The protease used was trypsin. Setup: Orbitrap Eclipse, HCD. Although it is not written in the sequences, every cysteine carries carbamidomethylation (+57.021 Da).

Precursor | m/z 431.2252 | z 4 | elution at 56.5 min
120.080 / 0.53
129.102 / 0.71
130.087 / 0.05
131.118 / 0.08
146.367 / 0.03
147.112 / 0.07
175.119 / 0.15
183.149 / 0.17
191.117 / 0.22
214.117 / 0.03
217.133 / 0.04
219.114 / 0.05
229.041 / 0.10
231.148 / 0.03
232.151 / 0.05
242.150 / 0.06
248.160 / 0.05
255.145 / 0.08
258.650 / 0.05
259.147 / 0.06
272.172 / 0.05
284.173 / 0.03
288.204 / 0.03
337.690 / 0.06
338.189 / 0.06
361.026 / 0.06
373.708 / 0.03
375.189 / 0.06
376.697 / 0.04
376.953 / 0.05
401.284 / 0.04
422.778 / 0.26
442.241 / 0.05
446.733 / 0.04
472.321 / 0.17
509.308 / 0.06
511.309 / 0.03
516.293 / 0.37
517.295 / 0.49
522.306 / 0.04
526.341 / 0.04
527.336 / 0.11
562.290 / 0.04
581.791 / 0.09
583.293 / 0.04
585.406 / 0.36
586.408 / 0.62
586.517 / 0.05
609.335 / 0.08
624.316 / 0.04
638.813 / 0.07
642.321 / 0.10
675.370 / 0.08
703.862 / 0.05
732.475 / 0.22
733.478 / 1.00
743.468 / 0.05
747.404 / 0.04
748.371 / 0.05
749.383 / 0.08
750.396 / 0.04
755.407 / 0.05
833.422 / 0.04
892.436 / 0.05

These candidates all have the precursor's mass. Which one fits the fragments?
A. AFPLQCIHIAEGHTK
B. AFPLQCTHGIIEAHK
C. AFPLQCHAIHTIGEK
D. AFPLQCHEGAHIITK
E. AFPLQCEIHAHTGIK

Answer: A, AFPLQCIHIAEGHTK. Number of matched b and y ions: 9 for A, 5 for B, 5 for C, 5 for D and 5 for E.

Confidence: 99%
Peak assignments:
147.112 y1 +K
248.160 y2 +T
442.241 y4 +GH
642.321 y6 +AE
755.407 y7 +I
446.733 y8(2+) +H
583.293 y10(2+) +CI
703.862 y12(2+) +LQ
376.697 y13(4+) +P
219.114 b2 +AF
129.102 y1-18
130.087 y1-17
624.316 y6-18
638.813 y11-17(2+)
191.117 a2
120.080 immonium F
Likely interfering peptide: KFLALLR [z=2] - y1 175.119, y2 288.204, y3 401.284, y4 472.321, y5 585.406, y6 732.475